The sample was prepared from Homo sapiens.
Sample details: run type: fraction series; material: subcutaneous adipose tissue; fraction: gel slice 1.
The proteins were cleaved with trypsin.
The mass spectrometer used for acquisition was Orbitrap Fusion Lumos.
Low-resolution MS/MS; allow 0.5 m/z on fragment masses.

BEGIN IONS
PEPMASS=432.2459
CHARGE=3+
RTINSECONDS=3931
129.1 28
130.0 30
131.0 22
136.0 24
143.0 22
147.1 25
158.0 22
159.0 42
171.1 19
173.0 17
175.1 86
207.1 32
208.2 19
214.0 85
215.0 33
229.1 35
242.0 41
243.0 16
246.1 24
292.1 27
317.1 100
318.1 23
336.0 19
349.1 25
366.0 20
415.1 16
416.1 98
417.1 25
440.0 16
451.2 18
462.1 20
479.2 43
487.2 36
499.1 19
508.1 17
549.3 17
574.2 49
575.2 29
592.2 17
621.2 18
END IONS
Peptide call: [+43.0058]-KHGLLESAVAAR, 50%; alternatively K[+43.0058]HGLLESAVAAR, 35%
Source protein: Spectrin alpha chain, erythrocytic 1 (SPTA1, P02549); Precursor neutral mass: 1293.716 Da
Assignments (best match): y(1) 175.1, y(2) 246.1, y(3) 317.1, y(3) 2+ 159.0, y(4) 416.1, y(5) 487.2, y(6) 574.2, b(3) 366.0, b(4) 479.2, b(5) 592.2, y(1)-NH3 158.0, b(3)-NH3 349.1, b(4)-NH3 462.1, a(4) 451.2, y(4) M+1 417.1